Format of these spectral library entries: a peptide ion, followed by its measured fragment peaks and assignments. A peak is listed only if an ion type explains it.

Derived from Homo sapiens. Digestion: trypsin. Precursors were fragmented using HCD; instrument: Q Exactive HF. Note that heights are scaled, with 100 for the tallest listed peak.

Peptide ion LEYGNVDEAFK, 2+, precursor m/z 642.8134
102.056 26 immonium E
120.082 40 immonium F
129.103 56 y1-18
130.087 23 y1-17
136.076 100 immonium Y
147.114 42 y1
215.141 98 a2
243.135 58 b2
294.185 14 y2
365.219 14 y3
477.230 12 y4-17
494.263 15 y4
609.291 24 y5
708.360 13 y6
822.401 15 y7
879.423 37 y8
1042.494 46 y9
Confidence: very high, 99%